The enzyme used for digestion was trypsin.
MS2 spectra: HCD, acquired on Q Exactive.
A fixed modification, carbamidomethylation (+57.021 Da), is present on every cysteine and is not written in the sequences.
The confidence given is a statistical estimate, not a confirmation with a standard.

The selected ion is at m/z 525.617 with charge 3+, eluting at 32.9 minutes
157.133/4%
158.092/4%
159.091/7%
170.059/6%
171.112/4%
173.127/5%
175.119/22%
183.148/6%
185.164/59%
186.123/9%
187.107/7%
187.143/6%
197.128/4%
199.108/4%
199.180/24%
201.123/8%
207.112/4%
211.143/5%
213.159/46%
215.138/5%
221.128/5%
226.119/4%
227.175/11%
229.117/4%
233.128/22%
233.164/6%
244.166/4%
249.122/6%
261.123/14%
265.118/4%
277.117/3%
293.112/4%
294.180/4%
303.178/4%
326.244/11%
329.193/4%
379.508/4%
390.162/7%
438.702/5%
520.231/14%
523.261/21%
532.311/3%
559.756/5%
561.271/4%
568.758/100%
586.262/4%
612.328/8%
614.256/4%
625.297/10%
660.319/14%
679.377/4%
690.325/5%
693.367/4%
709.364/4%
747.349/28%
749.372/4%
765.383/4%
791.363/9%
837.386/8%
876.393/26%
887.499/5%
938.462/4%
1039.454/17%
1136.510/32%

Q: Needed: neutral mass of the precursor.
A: 1573.829 Da, obtained as 3 × (m/z − 1.00728).

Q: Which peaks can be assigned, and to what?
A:
175.119  y1 +R
303.178  y3 +GA
523.261  y5 +GY
660.319  y6 +H
747.349  y7 +S
876.393  y8 +E
438.702  y8 2+
1039.454  y9 +Y
520.231  y9 2+
1136.510  y10 +P
568.758  y10 2+
625.297  y11 2+ +L
213.159  b2 +LV
326.244  b3 +I
158.092  y1-NH3
559.756  y10-H2O 2+
185.164  a2
183.148  int LP-CO
199.180  int IL-CO
211.143  int LP
227.175  int IL
233.128  int PY-CO
261.123  int PY
265.118  int YE-CO
293.112  int YE
390.162  int PYE
614.256  int PYESH

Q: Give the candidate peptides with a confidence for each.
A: {"LVILPYESHGYGAR": "99%"}

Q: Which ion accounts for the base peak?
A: The peak at m/z 568.758 is the ion y10 2+, which here means the last 10 residues (PYESHGYGAR), charge 2+.

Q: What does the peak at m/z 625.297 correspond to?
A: Ion: y11 2+. m/z: 625.297. Corresponds to the last 11 residues (LPYESHGYGAR), charge 2+.

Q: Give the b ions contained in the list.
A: b2 and b3.